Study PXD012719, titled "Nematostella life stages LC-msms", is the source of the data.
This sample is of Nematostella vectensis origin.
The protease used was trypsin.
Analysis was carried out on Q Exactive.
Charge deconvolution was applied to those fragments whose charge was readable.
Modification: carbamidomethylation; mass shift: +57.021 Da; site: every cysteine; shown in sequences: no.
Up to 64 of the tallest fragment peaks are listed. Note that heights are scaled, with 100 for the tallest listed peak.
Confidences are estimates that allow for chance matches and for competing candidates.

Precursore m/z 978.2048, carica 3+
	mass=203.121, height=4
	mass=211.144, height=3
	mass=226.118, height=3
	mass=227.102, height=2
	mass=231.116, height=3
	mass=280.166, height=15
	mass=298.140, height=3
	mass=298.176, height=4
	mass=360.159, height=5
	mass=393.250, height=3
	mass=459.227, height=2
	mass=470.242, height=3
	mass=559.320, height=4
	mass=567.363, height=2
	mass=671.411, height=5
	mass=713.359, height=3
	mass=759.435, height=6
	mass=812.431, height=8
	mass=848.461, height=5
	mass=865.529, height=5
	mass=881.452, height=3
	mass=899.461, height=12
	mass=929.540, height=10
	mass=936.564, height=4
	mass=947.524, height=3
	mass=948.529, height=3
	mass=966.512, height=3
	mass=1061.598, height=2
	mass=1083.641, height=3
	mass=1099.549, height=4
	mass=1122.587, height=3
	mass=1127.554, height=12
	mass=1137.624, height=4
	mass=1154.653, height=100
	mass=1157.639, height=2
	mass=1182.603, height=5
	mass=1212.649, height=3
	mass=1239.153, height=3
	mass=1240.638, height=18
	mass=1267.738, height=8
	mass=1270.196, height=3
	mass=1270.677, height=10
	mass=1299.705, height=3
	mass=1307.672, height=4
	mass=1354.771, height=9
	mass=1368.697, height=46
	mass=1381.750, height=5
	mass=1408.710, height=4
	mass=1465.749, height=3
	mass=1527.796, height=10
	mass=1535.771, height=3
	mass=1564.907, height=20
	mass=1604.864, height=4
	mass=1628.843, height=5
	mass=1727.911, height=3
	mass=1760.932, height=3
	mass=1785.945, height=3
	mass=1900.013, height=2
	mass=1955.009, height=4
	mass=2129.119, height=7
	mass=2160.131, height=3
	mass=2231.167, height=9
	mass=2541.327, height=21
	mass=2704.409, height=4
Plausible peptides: {"VFTLDHVSPMLQPLSLPQGLTVAEALR": 0.99}
Calculated monoisotopic mass: 2931.5892 Da; Error: +1.1 ppm; Share of listed intensity explained: 62%; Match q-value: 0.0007; Organism: Nematostella vectensis; Stretches of unproven order: V1-H6, P9-M10, P17-Q18, G19-L20, T21-V22, A23-R27
Fragment annotation:
* 1154.653 = y11
* 1368.697 = b12
* 1564.907 = y15
* 1240.638 = b11
* 280.166 = y5^2
* 899.461 = b8
* 1127.554 = b10
* 929.540 = y9
* 1354.771 = y13
* 812.431 = b7
* 1267.738 = y12
* 759.435 = y7
* 298.176 = int. PLS
* 559.320 = y5
* 1137.624 = y11-17
* 1760.932 = b16-18
* 881.452 = b8-18
* 211.144 = int. PL
* 713.359 = b6
* 1212.649 = a11
* 1465.749 = b13
* 226.118 = int. QP
* 470.242 = int. PMLQ